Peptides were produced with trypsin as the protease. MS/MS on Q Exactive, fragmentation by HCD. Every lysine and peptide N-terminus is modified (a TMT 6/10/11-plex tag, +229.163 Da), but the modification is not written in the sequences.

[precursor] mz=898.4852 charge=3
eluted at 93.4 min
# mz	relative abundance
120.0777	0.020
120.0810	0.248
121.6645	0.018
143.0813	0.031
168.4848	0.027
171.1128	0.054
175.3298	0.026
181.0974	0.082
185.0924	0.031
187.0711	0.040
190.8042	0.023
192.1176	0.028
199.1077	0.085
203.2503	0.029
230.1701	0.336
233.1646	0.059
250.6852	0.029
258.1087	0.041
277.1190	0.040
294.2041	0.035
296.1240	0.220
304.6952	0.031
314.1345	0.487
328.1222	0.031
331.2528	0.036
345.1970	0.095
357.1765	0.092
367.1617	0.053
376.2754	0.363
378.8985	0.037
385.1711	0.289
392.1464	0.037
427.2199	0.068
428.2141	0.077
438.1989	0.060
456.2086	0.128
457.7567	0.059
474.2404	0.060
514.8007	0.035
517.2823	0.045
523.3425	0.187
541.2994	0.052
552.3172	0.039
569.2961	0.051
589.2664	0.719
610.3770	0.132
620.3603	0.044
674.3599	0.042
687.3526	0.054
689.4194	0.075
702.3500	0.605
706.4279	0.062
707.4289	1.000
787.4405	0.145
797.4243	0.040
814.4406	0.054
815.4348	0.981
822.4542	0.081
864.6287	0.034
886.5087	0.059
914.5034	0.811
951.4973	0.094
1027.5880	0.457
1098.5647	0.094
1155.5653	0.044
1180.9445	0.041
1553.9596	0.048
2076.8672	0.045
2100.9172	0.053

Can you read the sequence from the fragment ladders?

Precursor neutral mass is 2692.434 Da (m/z 898.4852, charge state 3+).

y ions read from the C-terminal end; the starting point is water plus a proton (19.018):
y1 376.2754: +357.2576 = K(+229.16)
y2 523.3425: +147.0671 = F
y3 610.3770: +87.0345 = S
y4 707.4289: +97.0519 = P
y5 822.4542: +115.0253 = D
y6 951.4973: +129.0431 = E
y7 1098.5647: +147.0674 = F
From the last y ion to the intact peptide (MH+): 1594.88 = an open gap

b series, N-terminal residue first, counted from a proton (1.007):
b1 345.1970: +344.1897 = D with the terminal +229.16
b2 474.2404: +129.0434 = E
b3 589.2664: +115.0260 = D
b4 702.3500: +113.0836 = L/I
b5 815.4348: +113.0848 = L/I
b6 914.5034: +99.0686 = V
b7 1027.5880: +113.0846 = L/I

Joining the ladders at b 1027.5880 and y 1098.5647: 568.30 = an open gap

Partial sequence: DEDLLVL{568.30}FEDPSFK. L = Leu or Ile.

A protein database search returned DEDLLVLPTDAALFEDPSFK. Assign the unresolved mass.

PTDAAL weighs 568.286, for the gap of 568.30.
The whole peptide comes to 2692.425 Da, against 2692.434 measured.

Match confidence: confident
Fragment assignments: 120.0810 -> imm F, 143.0813 -> int(AA), 171.1128 -> int(PT-CO), 181.0974 -> int(PT-H2O), 185.0924 -> int(PS), 187.0711 -> int(DA), 199.1077 -> int(PT), 230.1701 -> intact tag, 258.1087 -> int(DAA), 277.1190 -> int(FE), 296.1240 -> int(PTD-H2O), 314.1345 -> int(PTD), 345.1970 -> b1+, 376.2754 -> y1+, 385.1711 -> int(PTDA), 392.1464 -> int(FED), 427.2199 -> int(LPTD), 456.2086 -> int(PTDAA), 474.2404 -> b2+, 523.3425 -> y2+, 569.2961 -> int(PTDAAL), 589.2664 -> b3+, 610.3770 -> y3+, 674.3599 -> a4+, 689.4194 -> y4-H2O+, 702.3500 -> b4+, 707.4289 -> y4+, 787.4405 -> a5+, 797.4243 -> b5-H2O+, 815.4348 -> b5+, 822.4542 -> y5+, 886.5087 -> a6+, 914.5034 -> b6+, 951.4973 -> y6+, 1027.5880 -> b7+, 1098.5647 -> y7+